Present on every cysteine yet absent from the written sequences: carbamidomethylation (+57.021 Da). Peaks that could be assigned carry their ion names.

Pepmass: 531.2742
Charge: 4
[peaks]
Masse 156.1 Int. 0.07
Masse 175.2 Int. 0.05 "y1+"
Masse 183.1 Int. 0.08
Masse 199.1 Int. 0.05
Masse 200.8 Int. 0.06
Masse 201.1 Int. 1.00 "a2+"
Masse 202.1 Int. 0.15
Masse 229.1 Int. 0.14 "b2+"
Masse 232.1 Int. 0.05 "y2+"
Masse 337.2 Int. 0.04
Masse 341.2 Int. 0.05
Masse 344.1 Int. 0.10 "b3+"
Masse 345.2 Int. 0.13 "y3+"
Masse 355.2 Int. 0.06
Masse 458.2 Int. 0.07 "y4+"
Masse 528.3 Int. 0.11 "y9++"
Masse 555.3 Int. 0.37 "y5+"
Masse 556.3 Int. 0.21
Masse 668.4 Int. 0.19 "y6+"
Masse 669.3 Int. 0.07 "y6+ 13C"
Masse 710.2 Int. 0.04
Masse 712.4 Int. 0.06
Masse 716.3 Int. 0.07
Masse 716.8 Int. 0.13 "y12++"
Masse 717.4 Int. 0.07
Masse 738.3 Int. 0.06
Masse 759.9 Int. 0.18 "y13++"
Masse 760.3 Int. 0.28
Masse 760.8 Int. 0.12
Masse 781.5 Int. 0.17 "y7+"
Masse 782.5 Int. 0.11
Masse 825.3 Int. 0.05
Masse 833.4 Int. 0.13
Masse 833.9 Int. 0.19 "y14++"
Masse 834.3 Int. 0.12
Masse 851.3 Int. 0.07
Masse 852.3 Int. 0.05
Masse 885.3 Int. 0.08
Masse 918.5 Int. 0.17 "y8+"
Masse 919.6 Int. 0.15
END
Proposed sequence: DIDLFSSCEHHILPIIGR (confidence 99%)
Elemental formula: C94H148N26O28S | Theoretical neutral mass: 2121.0677 Da | Error: -0.0 ppm | Bonds covered: 14 of 17 | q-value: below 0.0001 | Protein: GTP cyclohydrolase 1 (folE, Q10VY5) | Protein positions: 91-108 | Species: Trichodesmium erythraeum | Precursor neutral mass: 2121.068 Da

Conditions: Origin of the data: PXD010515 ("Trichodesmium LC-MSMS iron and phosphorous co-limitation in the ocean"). Sample species: Trichodesmium erythraeum IMS101. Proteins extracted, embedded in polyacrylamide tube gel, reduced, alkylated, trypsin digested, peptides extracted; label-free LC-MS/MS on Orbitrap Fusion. Experimental condition: strain: IMS101. The proteins had been digested by trypsin. Recorded on Orbitrap Fusion. Fragment masses are of low resolution, good to about 0.5 m/z.